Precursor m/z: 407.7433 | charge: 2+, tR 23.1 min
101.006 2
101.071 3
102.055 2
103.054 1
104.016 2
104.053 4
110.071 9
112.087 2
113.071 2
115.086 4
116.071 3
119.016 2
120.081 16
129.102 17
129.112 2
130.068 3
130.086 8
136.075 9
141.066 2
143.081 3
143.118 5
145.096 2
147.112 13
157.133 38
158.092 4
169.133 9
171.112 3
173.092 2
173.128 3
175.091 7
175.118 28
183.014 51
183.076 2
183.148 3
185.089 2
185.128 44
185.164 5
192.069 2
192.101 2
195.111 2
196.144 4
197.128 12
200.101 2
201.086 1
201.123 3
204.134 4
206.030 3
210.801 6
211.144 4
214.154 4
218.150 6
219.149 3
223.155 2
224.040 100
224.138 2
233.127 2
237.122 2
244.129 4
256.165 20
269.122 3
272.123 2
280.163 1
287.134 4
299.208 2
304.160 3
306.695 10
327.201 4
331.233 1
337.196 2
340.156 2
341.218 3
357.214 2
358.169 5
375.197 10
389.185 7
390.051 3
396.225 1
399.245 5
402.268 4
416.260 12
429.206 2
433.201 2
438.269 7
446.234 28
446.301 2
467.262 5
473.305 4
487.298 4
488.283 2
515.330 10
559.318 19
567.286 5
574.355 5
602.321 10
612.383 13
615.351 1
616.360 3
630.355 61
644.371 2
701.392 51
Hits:
1. IAALAAER, very high
Calculated monoisotopic mass: 813.4709 Da
Precursor error: +1.5 ppm
Bond coverage: 7 of 7
Neutral mass: 813.472 Da
Interpreted peaks:
102.055: E immonium
112.087: R-NH3 immonium
129.112: R immonium
157.133: a2+
158.092: y1-NH3+
175.118: y1+
185.128: b2+
256.165: b3+
272.123: int(AAE)
280.163: y5++
287.134: y2-NH3+
304.160: y2+
327.201: int(AALA)
358.169: y3-NH3+
375.197: y3+
429.206: y4-NH3+
446.234: y4+
559.318: y5+
630.355: y6+
701.392: y7+

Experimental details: For digestion, trypsin was used. MS used: Q Exactive HF.